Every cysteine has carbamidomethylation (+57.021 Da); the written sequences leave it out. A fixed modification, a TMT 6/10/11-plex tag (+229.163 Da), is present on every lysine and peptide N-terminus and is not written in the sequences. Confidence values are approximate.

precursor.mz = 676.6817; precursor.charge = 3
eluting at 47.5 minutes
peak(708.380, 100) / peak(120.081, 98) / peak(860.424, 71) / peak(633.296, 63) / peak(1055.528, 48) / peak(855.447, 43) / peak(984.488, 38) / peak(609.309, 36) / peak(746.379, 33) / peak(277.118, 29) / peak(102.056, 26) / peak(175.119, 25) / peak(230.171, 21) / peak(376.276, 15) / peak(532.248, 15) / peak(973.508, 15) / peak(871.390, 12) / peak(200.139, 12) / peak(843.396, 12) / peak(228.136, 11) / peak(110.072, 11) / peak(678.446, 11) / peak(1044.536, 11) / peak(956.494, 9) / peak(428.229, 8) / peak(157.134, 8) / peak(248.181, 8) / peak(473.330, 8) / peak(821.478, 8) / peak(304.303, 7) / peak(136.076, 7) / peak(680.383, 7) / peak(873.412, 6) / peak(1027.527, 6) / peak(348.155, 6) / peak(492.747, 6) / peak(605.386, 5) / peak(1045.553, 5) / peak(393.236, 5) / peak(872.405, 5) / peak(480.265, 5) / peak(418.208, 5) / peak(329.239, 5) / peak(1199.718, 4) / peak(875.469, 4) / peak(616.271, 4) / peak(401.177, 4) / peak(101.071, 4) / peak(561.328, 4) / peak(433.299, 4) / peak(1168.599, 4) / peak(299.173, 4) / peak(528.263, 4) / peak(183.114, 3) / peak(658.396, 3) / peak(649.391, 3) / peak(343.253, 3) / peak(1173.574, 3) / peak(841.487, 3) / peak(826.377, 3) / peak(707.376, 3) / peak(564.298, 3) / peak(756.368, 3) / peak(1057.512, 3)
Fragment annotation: y(1) 175.119; y(3) 418.208; y(4) 532.248; y(5) 633.296; y(6) 746.379; y(7) 860.424; y(8) 973.508; y(9) 1044.536; b(1) 393.236; b(2) 480.265; b(3) 609.309; b(4) 708.380; b(5) 855.447; b(6) 984.488; b(7) 1055.528; b(8) 1168.599; y(3)-NH3 401.177; y(5)-NH3 616.271; y(7)-NH3 843.396; y(9)-NH3 1027.527; a(4) 680.383; a(6) 956.494; int(IN-CO) 200.139; int(IN) 228.136; int(FE) 277.118; int(AIN) 299.173; int(FEA) 348.155; Imm-E 102.056; Imm-F 120.081; Imm-Y 136.076; tag ion 230.171
Candidate peptides: {"YSEVFEAINITNNER": "99%"}
PTMs: only the fixed ones | Molecular formula: C86[13C]4H139N22[15N]O30 | Calculated mass: 2027.0163 Da | Intensity explained: 80% | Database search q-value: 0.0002 | Protein's organism: Rattus norvegicus | Measured neutral mass: 2027.023 Da | Order not shown by the fragments: N13-E14

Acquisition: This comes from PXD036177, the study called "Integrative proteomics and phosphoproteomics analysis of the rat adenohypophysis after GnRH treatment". Organism: Rattus norvegicus. The digest was prepared with trypsin. Instrument: Q Exactive HF (fragmentation by HCD).